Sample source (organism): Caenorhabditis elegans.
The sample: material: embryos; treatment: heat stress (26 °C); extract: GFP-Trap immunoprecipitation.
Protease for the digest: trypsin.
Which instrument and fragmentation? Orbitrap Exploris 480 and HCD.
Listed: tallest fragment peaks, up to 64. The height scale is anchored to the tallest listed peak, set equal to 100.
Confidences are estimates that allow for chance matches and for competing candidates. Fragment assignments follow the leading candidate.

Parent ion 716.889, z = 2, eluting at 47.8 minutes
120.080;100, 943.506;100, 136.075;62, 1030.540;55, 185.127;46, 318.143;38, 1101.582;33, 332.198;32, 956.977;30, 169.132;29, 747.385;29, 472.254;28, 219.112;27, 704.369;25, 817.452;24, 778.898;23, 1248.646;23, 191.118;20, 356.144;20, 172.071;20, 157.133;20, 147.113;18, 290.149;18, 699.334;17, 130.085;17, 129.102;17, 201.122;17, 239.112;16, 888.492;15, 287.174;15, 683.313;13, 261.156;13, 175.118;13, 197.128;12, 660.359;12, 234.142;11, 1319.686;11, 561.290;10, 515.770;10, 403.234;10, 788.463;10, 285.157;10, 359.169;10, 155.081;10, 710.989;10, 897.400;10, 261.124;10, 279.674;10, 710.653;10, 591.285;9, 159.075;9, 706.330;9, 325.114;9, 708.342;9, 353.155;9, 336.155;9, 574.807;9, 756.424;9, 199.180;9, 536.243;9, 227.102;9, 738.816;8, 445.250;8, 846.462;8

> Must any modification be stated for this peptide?
No modifications to list.

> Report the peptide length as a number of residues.
Residue count: 14.

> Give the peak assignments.
120.08 = Imm-F; 129.10 = y(1)-H2O; 130.09 = y(1)-NH3; 147.11 = y(1); 157.13 = a(2); 159.08 = AS internal; 169.13 = PV-CO internal; 185.13 = b(2); 191.12 = AF-CO internal; 197.13 = PV internal; 219.11 = AF internal; 290.15 = AFA internal; 332.20 = b(3); 403.23 = b(4); 472.25 = y(9)++; 515.77 = y(10)++; 561.29 = y(5); 660.36 = y(6); 747.39 = y(7); 846.46 = y(8); 943.51 = y(9); 1030.54 = y(10); 1101.58 = y(11); 1248.65 = y(12); 1319.69 = y(13)

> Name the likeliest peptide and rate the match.
IAFASPVSVDELGK [0.99]